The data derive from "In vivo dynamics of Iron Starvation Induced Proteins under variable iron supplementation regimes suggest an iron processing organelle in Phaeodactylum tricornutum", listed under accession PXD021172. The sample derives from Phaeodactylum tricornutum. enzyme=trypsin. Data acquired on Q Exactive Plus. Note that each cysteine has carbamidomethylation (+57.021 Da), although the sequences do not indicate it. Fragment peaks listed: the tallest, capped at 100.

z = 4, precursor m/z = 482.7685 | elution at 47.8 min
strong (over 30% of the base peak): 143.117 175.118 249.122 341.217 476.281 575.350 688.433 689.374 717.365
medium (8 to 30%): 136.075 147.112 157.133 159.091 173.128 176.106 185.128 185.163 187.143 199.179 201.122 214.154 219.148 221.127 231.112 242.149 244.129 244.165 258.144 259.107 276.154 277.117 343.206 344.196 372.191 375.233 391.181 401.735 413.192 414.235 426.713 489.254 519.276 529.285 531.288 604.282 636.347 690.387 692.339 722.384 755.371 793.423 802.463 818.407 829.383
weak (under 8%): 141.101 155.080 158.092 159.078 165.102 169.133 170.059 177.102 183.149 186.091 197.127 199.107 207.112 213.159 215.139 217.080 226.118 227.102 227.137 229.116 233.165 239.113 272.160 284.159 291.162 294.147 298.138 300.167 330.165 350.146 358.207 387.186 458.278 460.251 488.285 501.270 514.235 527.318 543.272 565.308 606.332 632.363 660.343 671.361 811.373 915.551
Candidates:
#1 FQHTIDSLALIGIKDEK [0.90]
Chemical formula: C87H142N22O27 | Precursor mass error: +1.8 ppm | Matched intensity: 13% | Bond coverage: 11 of 16 | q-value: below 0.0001 | Protein match: Myosin G (C6JVY9) | Measured neutral mass: 1927.045 Da | Order not shown by the fragments: F1-H3, I5-S7, L8-A9
Matched peaks: 689.374: y6, 802.463: y7, 147.112: y1, 258.144: y2-H2O, 276.154: y2, 519.276: y4, 413.192: b3, 391.181: y3, 829.383: b7, 401.735: y7++, 259.107: b2-NH3, 811.373: b7-H2O, 632.363: y5, 458.278: y8++, 501.270: y4-H2O, 514.235: b4, 915.551: y8